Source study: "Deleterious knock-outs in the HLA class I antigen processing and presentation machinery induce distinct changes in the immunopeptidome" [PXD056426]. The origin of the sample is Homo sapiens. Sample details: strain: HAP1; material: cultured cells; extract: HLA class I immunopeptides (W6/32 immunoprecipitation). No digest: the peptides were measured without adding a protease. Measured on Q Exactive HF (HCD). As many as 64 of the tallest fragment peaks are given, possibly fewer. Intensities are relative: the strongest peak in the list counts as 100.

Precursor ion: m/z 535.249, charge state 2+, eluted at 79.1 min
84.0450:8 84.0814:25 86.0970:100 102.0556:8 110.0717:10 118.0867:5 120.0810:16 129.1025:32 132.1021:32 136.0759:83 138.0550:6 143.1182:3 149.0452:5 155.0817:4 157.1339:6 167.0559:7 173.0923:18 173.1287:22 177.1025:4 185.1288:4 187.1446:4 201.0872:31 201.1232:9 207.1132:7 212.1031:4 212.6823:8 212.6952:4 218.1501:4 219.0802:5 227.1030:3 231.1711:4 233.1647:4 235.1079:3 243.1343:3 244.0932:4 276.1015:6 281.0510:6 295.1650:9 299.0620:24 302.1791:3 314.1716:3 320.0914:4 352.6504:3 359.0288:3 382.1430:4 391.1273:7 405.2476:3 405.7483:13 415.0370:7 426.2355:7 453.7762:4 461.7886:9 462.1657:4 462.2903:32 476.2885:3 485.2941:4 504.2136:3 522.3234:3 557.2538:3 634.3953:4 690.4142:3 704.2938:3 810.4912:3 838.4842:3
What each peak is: 84.0450 -> immonium E-H2O | 86.0970 -> immonium L/I | 102.0556 -> immonium E | 132.1021 -> y1 | 136.0759 -> immonium Y | 157.1339 -> internal-IA-CO | 173.0923 -> a2 | 185.1288 -> internal-IA | 201.0872 -> b2 | 207.1132 -> internal-AY-CO | 219.0802 -> internal-M[+15.9949]A | 235.1079 -> internal-AY | 243.1343 -> internal-EI | 244.0932 -> internal-ADG | 276.1015 -> internal-GM[+15.9949]A | 295.1650 -> y2 | 314.1716 -> b3 | 320.0914 -> internal-DGM[+15.9949] | 382.1430 -> internal-M[+15.9949]AY | 391.1273 -> internal-ADGM[+15.9949] | 557.2538 -> b6 | 704.2938 -> b7
Leading candidate: AEIADGM[+15.9949]AYL
Posterior probability: 99%
Modified residues: oxidation on M7 | Molecular formula: C46H72N10O17S | Theoretical neutral mass: 1068.4798 Da | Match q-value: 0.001 | Source protein: Insulin receptor (INSR, P06213) | Organism: Homo sapiens | Precursor neutral mass: 1068.483 Da